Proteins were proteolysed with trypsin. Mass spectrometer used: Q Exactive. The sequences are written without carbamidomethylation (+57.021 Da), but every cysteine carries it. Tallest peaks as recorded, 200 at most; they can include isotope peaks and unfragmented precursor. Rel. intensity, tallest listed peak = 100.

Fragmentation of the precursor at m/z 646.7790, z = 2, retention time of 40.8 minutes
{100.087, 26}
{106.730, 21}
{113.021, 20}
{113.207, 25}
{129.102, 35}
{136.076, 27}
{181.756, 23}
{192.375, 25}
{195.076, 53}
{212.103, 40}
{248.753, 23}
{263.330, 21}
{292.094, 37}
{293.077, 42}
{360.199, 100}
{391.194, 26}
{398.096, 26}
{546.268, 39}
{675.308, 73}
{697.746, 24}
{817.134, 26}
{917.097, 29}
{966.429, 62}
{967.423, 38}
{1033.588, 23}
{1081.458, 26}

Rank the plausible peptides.
NPDYQEADGQR
Assignment confidence: confident

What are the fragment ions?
[(136.076, "Imm-Y"), (195.076, "b2-NH3"), (212.103, "b2"), (360.199, "y3"), (546.268, "y5"), (675.308, "y6"), (966.429, "y8"), (967.423, "y8 isotope"), (1081.458, "y9")]